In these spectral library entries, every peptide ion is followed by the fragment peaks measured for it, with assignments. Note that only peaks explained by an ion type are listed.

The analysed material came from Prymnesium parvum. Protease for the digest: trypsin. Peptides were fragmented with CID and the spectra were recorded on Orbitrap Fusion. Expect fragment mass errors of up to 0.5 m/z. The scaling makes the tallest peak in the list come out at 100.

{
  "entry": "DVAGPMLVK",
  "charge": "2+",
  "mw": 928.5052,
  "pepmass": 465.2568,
  "mass": [147.12,187.10,215.15,246.19,286.14,343.15,358.18,456.28,587.33,644.40,684.36,715.46,716.53,783.52],
  "relInt": [2.7,38.6,39.8,2.3,10.1,4.4,2.0,12.1,7.8,19.8,2.5,100.0,2.5,5.0],
  "annotation": ["y1","a2","b2","y2","b3","b4","y7++","precursor-H2O++","y5","y6","b7","y7","y7 iso1","b8"]
}
Conf.: high, 98%

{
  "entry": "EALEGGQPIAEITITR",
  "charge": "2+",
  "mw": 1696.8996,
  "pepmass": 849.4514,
  "mass": [443.15,490.41,539.26,603.38,667.29,685.31,686.34,732.45,749.42,764.37,803.47,840.42,938.55,1013.67,1014.66,1141.61],
  "relInt": [6.6,7.8,9.4,12.2,14.5,30.7,8.1,11.0,11.6,11.3,22.8,24.5,7.0,100.0,46.9,5.9],
  "annotation": ["b4","y4","b6-H2O","y5","b7-H2O","b7","b7 iso1","y6","y14++","b8-H2O","y7","precursor-H2O++","a10","y9","y9 iso1","y10"]
}
Conf.: high, 99%

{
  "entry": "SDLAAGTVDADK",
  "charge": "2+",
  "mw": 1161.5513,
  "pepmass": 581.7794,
  "mass": [203.17,316.16,369.23,387.18,440.21,448.26,458.14,480.80,515.14,547.22,572.74,648.32,705.37,715.45,776.39,847.36,960.64],
  "relInt": [5.8,30.9,16.4,34.1,16.7,12.6,68.5,13.5,11.1,16.6,93.8,13.9,100.0,9.4,74.7,39.0,8.9],
  "annotation": ["b2","b3","b4-H2O","b4","b5-H2O","y4","b5","y10++","b6","y5","precursor-H2O++","y6","y7","b8","y8","y9","y10"]
}
Conf.: high, 99%

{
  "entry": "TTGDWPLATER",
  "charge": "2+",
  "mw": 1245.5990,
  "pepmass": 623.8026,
  "mass": [203.12,304.14,357.13,375.12,405.25,476.22,533.23,543.24,561.25,573.36,589.29,614.77,686.41,687.37,872.49,873.48,1044.45,1045.52],
  "relInt": [11.4,4.0,4.5,15.9,17.6,15.8,6.8,25.1,49.6,8.0,7.4,53.1,100.0,26.8,32.0,12.0,34.9,21.1],
  "annotation": ["b2","y2","b4-H2O","b4","y3","y4","a5","b5-H2O","b5","y10++","y5","precursor-H2O++","y6","y6 iso1","y7","y7 iso1","y9","y9 iso1"]
}
Conf.: high, 99%

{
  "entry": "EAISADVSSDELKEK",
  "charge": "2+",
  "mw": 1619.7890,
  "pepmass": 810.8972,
  "mass": [276.19,296.13,387.23,401.17,404.30,517.37,569.24,587.16,646.41,654.32,668.40,686.39,710.86,761.54,773.31,801.89,848.50,917.52,935.48,936.59,1034.60,1086.56,1149.56,1220.57,1289.63,1307.47,1456.72,1474.68],
  "relInt": [10.5,6.9,5.2,5.1,7.2,15.5,13.8,6.8,20.4,23.1,11.1,7.7,18.8,7.1,8.7,100.0,15.1,4.2,70.2,5.0,47.3,5.2,42.3,19.6,4.8,35.1,4.8,7.5],
  "annotation": ["y2","b3-H2O","y3-NH3","b4","y3","y4","b6-H2O","b6","y5","y12++","b7-H2O","b7","y13++","y6","b8","precursor-H2O++","y7","y8-H2O","y8","y8 iso1","y9","b11-H2O","y10","y11","y12-H2O","y12","b14-H2O","b14"]
}
Conf.: high, 99%